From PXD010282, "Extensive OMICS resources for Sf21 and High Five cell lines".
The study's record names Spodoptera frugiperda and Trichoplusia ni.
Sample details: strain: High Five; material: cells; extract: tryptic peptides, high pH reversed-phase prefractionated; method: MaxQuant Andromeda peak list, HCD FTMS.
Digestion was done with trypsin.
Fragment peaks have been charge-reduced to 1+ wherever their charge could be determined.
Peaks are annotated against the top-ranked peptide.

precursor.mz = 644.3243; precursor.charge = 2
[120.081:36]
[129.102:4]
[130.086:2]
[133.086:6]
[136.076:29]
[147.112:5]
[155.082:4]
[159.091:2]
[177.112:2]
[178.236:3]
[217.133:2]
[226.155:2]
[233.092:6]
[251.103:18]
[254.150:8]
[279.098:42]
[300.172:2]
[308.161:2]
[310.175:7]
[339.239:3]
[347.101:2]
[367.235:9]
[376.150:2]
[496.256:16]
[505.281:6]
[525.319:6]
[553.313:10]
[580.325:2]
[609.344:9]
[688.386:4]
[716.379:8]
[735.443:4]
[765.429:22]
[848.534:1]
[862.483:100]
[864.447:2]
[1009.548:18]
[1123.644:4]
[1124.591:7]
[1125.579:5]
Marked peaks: 147.112 (y1), 310.175 (y2), 496.256 (y3), 609.344 (y4), 765.429 (y6), 862.483 (y7), 1009.548 (y8), 505.281 (y8^2+), 1124.591 (y9), 279.098 (b2), 129.102 (y1-H2O), 130.086 (y1-NH3), 251.103 (a2), 155.082 (internal-PG), 254.150 (internal-PGV), 300.172 (internal-LW), 367.235 (internal-PGVL), 553.313 (internal-PGVLW), 716.379 (internal-PGVLWY), 120.081 (immonium F), 136.076 (immonium Y), 159.091 (immonium W)
Best candidate: YDFPGVLWYK
Estimated confidence: 99%
Modified residues: none
Formula: C66H86N12O15
Cleavages seen: 8 of 9
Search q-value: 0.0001